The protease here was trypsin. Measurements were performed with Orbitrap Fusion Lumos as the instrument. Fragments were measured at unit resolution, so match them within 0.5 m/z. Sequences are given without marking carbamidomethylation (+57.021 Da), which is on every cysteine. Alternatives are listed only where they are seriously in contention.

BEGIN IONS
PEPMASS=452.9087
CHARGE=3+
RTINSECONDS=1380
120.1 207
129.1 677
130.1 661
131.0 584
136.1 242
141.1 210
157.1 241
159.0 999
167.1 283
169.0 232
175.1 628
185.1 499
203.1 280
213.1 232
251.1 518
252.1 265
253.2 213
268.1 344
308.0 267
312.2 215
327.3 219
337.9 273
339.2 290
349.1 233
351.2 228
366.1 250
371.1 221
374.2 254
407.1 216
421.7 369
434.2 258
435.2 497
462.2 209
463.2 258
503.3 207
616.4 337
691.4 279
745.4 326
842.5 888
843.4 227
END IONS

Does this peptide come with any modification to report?
Negative.

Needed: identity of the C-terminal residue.
Arginine, R.

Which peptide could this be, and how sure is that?
SAAPSTPELEAKR
Assignment confidence: 0.99

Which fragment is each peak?
159.0,b2
842.5,y7
175.1,y1
421.7,y7²⁺
616.4,y5
745.4,y6
374.2,y3
157.1,y1-H2O
843.4,y7 isotope
371.1,b8²⁺
327.3,b4
141.1,b2-H2O
503.3,y4